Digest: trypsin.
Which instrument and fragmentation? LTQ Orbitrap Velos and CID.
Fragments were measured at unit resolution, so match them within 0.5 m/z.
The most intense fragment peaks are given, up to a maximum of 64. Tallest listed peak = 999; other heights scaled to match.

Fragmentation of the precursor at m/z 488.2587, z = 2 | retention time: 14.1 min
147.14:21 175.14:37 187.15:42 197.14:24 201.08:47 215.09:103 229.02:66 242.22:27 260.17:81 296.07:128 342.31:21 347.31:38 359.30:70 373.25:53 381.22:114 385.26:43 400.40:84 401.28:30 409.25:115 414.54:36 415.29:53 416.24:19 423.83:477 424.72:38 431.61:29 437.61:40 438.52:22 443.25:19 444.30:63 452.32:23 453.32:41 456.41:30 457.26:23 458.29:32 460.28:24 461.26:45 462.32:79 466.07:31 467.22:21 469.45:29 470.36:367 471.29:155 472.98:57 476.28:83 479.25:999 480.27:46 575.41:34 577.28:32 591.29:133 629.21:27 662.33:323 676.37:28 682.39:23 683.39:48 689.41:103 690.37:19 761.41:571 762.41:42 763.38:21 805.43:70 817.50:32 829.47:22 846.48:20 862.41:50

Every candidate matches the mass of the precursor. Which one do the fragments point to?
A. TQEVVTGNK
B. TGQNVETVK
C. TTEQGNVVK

Answer: B

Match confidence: 99%
Labelled peaks: {"y1 +K": 147.14, "y3 +TV": 347.31, "y4 +E": 476.28, "y5 +V": 575.41, "y6 +N": 689.41, "y7 +Q": 817.50, "y7^2": 409.25, "b6": 629.21, "b8 +TV": 829.47, "y4-H2O": 458.29, "y7-H2O^2": 400.40, "precursor-H2O^2": 479.25, "y6 isotope": 690.37}